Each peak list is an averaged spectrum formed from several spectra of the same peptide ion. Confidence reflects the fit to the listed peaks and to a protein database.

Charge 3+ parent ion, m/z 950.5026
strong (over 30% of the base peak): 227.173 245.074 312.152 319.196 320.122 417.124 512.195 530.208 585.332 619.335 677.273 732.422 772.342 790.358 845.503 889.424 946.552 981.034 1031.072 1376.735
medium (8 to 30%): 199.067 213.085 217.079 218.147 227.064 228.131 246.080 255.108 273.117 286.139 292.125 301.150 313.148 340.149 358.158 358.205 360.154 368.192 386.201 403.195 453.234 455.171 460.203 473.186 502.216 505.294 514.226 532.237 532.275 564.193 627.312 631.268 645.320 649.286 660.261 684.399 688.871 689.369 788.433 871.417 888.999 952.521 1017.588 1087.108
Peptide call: EDIDGFLVGGASLKAPDFATIINSVTAK [0.99]
Modified residues: none
Formula: C128H205N31O42
Theoretical neutral mass: 2848.4858 Da
Bond coverage: 18 of 27
Order not fixed by the main ion series: E1-D2, G10-L13, K14-A15, P16-F18, S24-V25, A27-K28
Fragment matches: 218.147: y2, 319.196: y3, 505.294: y5, 619.335: y6, 732.422: y7, 845.503: y8, 946.552: y9, 1017.588: y10, 1376.735: y13, 688.871: y13^2, 788.433: y15^2, 952.521: y19^2, 981.034: y20^2, 1087.108: y22^2, 245.074: b2, 358.158: b3, 473.186: b4, 530.208: b5, 677.273: b6, 790.358: b7, 889.424: b8, 227.064: b2-H2O, 340.149: b3-H2O, 455.171: b4-H2O, 512.195: b5-H2O, 772.342: b7-H2O, 871.417: b8-H2O, 217.079: a2, 502.216: a5, 649.286: a6, 213.085: int. PD, 227.173: int. II, 228.131: int. IN, 273.117: int. GGAS, 286.139: int. IDG, 301.150: int. NSV, 320.122: int. DGF, 360.154: int. PDF, 532.237: int. PDFAT, 645.320: int. PDFATI, 246.080: b2 13C, 689.369: y13^2 13C

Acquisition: Taxon: Zea mays. Spectra were acquired by CID fragmentation.